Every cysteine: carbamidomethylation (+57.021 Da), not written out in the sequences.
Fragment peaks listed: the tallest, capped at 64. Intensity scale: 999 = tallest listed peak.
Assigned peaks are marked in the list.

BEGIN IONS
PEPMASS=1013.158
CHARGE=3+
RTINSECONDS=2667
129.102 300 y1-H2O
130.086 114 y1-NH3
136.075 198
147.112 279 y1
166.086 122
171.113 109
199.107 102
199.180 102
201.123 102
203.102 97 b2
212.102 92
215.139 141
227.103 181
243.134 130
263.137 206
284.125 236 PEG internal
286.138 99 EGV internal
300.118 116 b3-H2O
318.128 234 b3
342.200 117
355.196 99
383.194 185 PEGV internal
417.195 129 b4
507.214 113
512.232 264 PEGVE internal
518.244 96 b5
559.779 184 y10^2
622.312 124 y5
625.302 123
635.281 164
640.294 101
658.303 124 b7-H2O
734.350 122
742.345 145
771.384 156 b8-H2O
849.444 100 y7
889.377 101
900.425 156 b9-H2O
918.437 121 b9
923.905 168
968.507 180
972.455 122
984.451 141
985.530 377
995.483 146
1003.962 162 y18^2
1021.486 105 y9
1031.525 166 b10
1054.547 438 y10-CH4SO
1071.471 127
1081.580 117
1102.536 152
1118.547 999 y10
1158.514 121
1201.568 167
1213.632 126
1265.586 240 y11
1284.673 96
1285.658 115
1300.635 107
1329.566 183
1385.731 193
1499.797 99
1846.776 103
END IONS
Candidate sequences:
  TTDVTGTIELPEGVEMVM(+15.99)PGDNIQM(+15.99)TVK [0.85]
Mods: oxidation on M18 and oxidation on M25
Chemical formula: C127H213N31O48S3
Calculated monoisotopic mass: 3036.4341 Da
Intensity explained: 49%
Backbone bonds with an ion: 12 of 27
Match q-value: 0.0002
Stretches of unproven order: G6-E9, P11-V17, G20-D21, N22-I23, Q24-V27
Likely also present: LGPEEITADIPNVGEAALSK [z=2] - b2 171.113, y10 985.530, y12 1213.632, y13 1284.673, y14 1385.731

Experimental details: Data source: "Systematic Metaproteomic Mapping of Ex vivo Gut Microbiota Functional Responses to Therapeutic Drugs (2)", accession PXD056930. The protease here was trypsin. Mass spectrometer: Orbitrap Exploris 480. Fragmentation method: HCD.